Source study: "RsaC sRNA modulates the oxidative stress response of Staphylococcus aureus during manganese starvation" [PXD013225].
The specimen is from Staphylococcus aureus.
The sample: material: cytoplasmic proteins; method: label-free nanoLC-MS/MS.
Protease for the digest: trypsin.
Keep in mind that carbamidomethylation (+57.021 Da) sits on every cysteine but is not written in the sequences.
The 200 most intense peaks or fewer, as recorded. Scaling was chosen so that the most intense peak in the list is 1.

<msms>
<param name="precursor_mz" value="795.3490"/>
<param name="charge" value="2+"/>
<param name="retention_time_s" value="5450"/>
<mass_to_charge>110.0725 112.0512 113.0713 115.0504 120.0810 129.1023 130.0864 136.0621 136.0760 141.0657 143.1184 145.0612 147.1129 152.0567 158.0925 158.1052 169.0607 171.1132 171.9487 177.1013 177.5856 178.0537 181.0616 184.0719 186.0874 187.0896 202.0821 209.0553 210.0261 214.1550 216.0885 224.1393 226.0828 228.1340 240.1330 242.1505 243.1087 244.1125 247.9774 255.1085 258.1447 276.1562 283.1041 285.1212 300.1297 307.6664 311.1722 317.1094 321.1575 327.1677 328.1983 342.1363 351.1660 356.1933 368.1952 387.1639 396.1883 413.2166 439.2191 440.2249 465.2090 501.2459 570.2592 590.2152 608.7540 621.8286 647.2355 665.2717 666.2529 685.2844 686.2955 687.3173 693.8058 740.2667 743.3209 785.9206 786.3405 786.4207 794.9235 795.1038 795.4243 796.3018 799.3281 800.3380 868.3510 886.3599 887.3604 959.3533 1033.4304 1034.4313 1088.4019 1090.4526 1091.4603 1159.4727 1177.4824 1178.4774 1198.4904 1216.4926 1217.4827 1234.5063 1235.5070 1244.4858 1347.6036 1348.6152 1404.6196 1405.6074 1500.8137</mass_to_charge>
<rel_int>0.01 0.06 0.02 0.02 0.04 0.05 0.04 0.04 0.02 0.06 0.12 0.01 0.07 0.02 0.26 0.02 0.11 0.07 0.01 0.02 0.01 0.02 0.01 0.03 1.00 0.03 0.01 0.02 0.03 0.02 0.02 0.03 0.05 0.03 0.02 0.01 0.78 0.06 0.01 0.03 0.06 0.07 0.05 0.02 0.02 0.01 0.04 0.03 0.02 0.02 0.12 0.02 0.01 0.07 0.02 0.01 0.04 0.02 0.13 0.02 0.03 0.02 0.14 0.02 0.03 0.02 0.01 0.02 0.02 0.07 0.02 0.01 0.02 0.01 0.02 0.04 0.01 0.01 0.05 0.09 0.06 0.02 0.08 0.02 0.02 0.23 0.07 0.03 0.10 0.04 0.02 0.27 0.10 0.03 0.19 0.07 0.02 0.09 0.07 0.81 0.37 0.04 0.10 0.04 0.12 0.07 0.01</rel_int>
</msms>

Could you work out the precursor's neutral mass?
Result 1588.683 Da; calc: (m/z − 1.00728) × 2.

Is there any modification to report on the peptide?
Modifications to report: none.

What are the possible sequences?
NAGIGSGFSNDMYEK, very strong

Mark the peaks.
b2 = 186.0874 | y11 = 1234.5063 | b3 = 243.1087 | y11 iso1 = 1235.5070 | y9 = 1090.4526 | a2 = 158.0925 | y7 = 886.3599 | y10 = 1177.4824 | y4 = 570.2592 | y3 = 439.2191 | y13 = 1404.6196 | internal GI-CO = 143.1184 | a4 = 328.1983 | b2-NH3 = 169.0607 | y9 iso1 = 1091.4603 | y8 = 1033.4304 | y11-H2O = 1216.4926 | y6 = 799.3281 | y5 = 685.2844 | b4 = 356.1933 | internal GI = 171.1132 | y7 iso1 = 887.3604 | y2 = 276.1562 | y10 iso1 = 1178.4774 | y1 = 147.1129 | y2-H2O = 258.1447 | b3 iso1 = 244.1125 | y1-H2O = 129.1023 | b3-NH3 = 226.0828 | Imm-F = 120.0810 | b5-NH3 = 396.1883 | y1-NH3 = 130.0864 | y8 iso1 = 1034.4313 | y11-H2O 2+ = 608.7540 | internal SND = 317.1094 | internal SN-H2O = 184.0719 | y10-H2O = 1159.4727 | b2 iso1 = 187.0896 | internal GIG = 228.1340 | y7-H2O = 868.3510 | y13-H2O 2+ = 693.8058 | b5 = 413.2166 | y3 iso1 = 440.2249 | Imm-Y = 136.0760 | y6 iso1 = 800.3380 | internal AGI = 242.1505 | internal GS = 145.0612 | b8-NH3 = 687.3173 | parent-H2O 2+ = 786.3405 | internal SN = 202.0821

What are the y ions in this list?
y1, y2, y3, y4, y5, y6, y7, y8, y9, y10, y11 and y13.

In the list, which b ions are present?
b2, b3, b4 and b5.

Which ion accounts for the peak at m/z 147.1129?
mz=147.1129; ion=y1; description=the last residue (K), charge 1+